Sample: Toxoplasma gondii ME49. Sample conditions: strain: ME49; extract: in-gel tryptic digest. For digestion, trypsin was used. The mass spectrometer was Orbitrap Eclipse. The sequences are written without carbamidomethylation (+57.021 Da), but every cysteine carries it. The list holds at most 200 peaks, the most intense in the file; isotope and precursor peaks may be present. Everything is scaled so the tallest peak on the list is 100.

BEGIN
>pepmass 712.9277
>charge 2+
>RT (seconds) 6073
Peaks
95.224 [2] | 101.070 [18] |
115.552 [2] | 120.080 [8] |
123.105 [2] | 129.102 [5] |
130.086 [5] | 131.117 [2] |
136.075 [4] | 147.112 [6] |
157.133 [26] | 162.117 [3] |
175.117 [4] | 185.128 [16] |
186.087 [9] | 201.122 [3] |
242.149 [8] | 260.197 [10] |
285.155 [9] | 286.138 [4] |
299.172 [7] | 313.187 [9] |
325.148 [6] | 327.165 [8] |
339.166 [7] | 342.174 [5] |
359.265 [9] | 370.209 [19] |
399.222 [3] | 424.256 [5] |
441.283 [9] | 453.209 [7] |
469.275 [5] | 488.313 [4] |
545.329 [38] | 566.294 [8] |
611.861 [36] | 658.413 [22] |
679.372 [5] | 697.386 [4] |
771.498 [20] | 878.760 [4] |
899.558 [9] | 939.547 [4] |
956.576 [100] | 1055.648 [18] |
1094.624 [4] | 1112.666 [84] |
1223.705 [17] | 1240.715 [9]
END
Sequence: ALQGVGQLIGEVLK 99%
Calculated mass: 1423.8399 Da; Share of listed intensity explained: 86%; Taxon: Toxoplasma gondii; Residues the ladder does not order: A1-L2
Ions assigned:
| m/z | ion |
|---|---|
| 147.11 | y1 |
| 260.20 | y2 |
| 359.27 | y3 |
| 488.31 | y4 |
| 545.33 | y5 |
| 658.41 | y6 |
| 771.50 | y7 |
| 899.56 | y8 |
| 956.58 | y9 |
| 1055.65 | y10 |
| 1112.67 | y11 |
| 1240.72 | y12 |
| 185.13 | b2 |
| 313.19 | b3 |
| 370.21 | b4 |
| 469.28 | b5 |
| 129.10 | y1-18 |
| 130.09 | y1-17 |
| 939.55 | y9-17 |
| 1223.71 | y12-17 |
| 611.86 | y12-18^2 |
| 157.13 | a2 |
| 441.28 | a5 |
| 186.09 | internal QG |
| 242.15 | internal LQ |
| 285.16 | internal QGV |
| 286.14 | internal GEV |
| 299.17 | internal LQG |
| 342.17 | internal QGVG |
| 399.22 | internal IGEV |
| 101.07 | imm Q |